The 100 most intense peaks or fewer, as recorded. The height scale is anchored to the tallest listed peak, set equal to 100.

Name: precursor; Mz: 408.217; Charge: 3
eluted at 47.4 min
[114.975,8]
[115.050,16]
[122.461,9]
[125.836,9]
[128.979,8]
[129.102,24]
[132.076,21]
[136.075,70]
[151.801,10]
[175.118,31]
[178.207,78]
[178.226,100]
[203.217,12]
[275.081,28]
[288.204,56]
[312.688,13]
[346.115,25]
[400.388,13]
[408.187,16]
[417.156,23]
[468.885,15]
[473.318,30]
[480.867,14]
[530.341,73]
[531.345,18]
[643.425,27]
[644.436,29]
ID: NC[+57.0215]AAYLK[+114.0429]LR, 0.99
Formula: C52H87N17O15S
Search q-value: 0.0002
Measured neutral mass: 1221.629 Da
Order not shown by the fragments: N1-C2
Peak annotations: 530.341 y3 | 136.075 Y immonium | 288.204 y2 | 175.118 y1 | 275.081 b2 | 643.425 y4 | 346.115 b3 | 417.156 b4 | 531.345 y3 isotope

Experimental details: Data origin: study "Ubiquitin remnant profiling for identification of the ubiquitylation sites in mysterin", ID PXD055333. Sample from Homo sapiens. Conditions of this sample: strain: HEK293T; material: cells; genotype: mysterin RING finger and RZ finger mutant (H4014N/H4509A) overexpression; extract: K-ε-GG ubiquitin remnant peptide enrichment. The proteins underwent trypsin digestion. How were the spectra acquired? On Orbitrap Fusion Lumos, using HCD.